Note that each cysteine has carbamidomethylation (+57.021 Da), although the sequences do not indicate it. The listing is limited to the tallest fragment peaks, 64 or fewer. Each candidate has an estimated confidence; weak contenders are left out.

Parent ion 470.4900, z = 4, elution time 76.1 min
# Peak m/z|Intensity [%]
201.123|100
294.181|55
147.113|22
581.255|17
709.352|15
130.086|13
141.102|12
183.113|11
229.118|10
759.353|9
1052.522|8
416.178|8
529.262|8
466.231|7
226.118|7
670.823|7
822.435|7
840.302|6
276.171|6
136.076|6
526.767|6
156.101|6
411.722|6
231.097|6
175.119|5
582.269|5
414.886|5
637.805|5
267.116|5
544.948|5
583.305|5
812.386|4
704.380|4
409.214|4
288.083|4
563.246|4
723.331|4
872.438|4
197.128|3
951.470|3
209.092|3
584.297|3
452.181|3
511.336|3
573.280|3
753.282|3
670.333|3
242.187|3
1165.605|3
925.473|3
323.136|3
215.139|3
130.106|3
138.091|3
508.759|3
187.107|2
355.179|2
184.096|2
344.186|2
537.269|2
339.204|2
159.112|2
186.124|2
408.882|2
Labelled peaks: 201.123 = a(2) | 294.181 = y(2) | 147.113 = y(1) | 581.255 = y(5) | 709.352 = y(6) | 130.086 = y(1)-NH3 | 229.118 = b(2) | 1052.522 = y(9) | 416.178 = internal-KDGD | 529.262 = b(9)(2+) | 466.231 = y(4) | 822.435 = y(7) | 276.171 = y(2)-H2O | 526.767 = y(9)(2+) | 411.722 = y(7)(2+) | 231.097 = internal-TE | 583.305 = y(10)(2+) | 704.380 = y(12)(2+) | 409.214 = y(3) | 288.083 = internal-DGD | 563.246 = y(5)-H2O | 197.128 = internal-IT-H2O | 951.470 = y(8) | 242.187 = internal-KI | 1165.605 = y(10) | 215.139 = internal-IT | 355.179 = y(6)(2+)
Peptide: DLQN[Deamidated]NKITEIKDGDFK
How sure: about even, 55%
Competing matches: DLQ[Deamidated]NNKITEIKDGDFK (less likely, 35%); DLQNN[Deamidated]KITEIKDGDFK (less likely, 5%)
Same sequence; the site is what is uncertain.
Protein's organism: Homo sapiens

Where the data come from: Taxon: Homo sapiens. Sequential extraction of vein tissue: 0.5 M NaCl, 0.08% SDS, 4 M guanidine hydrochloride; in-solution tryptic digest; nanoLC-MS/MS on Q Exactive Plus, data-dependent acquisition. Ions fragmented via HCD.